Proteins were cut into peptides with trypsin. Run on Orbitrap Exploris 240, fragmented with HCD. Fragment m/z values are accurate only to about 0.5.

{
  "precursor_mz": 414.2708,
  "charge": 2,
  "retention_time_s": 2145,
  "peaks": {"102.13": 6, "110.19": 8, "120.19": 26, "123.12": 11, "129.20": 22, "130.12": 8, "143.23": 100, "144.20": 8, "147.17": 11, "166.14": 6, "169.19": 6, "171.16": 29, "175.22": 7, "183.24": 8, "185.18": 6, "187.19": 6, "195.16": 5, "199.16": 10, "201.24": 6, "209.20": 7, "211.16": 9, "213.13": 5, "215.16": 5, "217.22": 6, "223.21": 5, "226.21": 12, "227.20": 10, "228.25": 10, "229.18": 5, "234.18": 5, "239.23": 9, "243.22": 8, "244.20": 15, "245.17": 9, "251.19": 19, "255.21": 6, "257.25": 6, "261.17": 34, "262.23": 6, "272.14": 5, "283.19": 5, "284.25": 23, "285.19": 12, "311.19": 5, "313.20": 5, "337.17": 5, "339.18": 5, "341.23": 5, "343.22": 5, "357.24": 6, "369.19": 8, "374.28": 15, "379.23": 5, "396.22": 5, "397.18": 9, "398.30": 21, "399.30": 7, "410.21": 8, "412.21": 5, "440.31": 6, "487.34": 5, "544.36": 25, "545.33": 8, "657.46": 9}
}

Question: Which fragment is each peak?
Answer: 147.17 [y_1 +K] | 261.17 [y_2 +N] | 374.28 [y_3 +L] | 487.34 [y_4 +L] | 544.36 [y_5 +G] | 657.46 [y_6 +L] | 171.16 [b_2 +GL] | 284.25 [b_3 +L] | 341.23 [b_4 +G] | 129.20 [y_1-H2O] | 243.22 [y_2-H2O] | 357.24 [y_3-NH3] | 143.23 [a_2] | 244.20 [y_2-NH3 or y_4^2] | 545.33 [y_5 M+1]

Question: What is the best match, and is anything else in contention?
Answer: GLLGLLNK, secure